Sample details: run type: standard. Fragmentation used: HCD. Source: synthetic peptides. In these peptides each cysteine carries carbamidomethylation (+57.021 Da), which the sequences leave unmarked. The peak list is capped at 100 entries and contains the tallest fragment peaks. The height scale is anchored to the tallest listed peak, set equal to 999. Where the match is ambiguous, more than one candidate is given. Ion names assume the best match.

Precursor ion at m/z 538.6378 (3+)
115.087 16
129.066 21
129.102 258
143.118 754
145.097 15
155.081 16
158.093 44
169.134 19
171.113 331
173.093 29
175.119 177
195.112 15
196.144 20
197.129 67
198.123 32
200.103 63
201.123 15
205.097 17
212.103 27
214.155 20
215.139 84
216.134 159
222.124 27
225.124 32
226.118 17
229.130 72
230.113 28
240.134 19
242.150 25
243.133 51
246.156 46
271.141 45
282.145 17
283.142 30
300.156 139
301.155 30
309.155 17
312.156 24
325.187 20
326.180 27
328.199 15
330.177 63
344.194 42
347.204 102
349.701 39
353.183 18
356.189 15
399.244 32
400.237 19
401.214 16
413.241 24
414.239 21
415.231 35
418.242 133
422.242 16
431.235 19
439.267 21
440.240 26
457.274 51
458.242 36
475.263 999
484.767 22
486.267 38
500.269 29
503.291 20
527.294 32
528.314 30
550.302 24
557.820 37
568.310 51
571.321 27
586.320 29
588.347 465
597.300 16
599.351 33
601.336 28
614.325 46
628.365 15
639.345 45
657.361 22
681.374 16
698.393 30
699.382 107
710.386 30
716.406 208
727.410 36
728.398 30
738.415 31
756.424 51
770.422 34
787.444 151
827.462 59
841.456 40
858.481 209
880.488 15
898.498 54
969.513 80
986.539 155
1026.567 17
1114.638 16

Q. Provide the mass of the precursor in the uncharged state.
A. 1612.892 Da, calculated as (m/z − 1.00728) × 3.

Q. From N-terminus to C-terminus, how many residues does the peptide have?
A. 16 amino acid residues.

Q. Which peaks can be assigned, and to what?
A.
| m/z | ion |
|---|---|
| 175.119 | y1+ |
| 246.156 | y2+ |
| 347.204 | y3+ |
| 418.242 | y4+ |
| 475.263 | y5+ |
| 588.347 | y6+ |
| 716.406 | y7+ |
| 787.444 | y8+ |
| 858.481 | y9+ |
| 986.539 | y10+ |
| 1114.638 | y11+ |
| 557.820 | y11++ |
| 601.336 | y12++ |
| 171.113 | b2+ |
| 300.156 | b3+ |
| 413.241 | b4+ |
| 500.269 | b5+ |
| 628.365 | b6+ |
| 756.424 | b7+ |
| 827.462 | b8+ |
| 414.239 | b8++ |
| 898.498 | b9+ |
| 1026.567 | b10+ |
| 158.093 | y1-NH3+ |
| 229.130 | y2-NH3+ |
| 330.177 | y3-NH3+ |
| 401.214 | y4-NH3+ |
| 571.321 | y6-NH3+ |
| 698.393 | y7-H2O+ |
| 699.382 | y7-NH3+ |
| 349.701 | y7-H2O++ |
| 770.422 | y8-NH3+ |
| 841.456 | y9-NH3+ |
| 969.513 | y10-NH3+ |
| 484.767 | y10-H2O++ |
| 282.145 | b3-H2O+ |
| 738.415 | b7-H2O+ |
| 880.488 | b9-H2O+ |
| 143.118 | a2+ |
| 129.066 | int GA |
| 145.097 | int AT-CO |
| 155.081 | int AT-H2O |
| 173.093 | int AT |
| 198.123 | int SK-H2O |
| 200.103 | int QA |
| 201.123 | int LS |
| 212.103 | int GAT-H2O |
| 214.155 | int QL-CO |
| 215.139 | int LE-CO |
| 216.134 | int SK |
| 225.124 | int LE-H2O |
| 230.113 | int GAT |
| 242.150 | int QL |
| 243.133 | int LE |
| 271.141 | int QAA |
| 326.180 | int SKQ-H2O |
| 328.199 | int KQA |
| 344.194 | int SKQ |
| 415.231 | int SKQA |
| 457.274 | int LSKQ |

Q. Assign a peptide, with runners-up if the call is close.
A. GLELSKQAAQLGATAR [secure]

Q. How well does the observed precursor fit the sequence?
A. Referenced to the computed m/z of 538.6372, the error is +1.2 ppm.

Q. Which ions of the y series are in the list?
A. y1, y2, y3, y4, y5, y6, y7, y8, y9, y10, y11 and y12.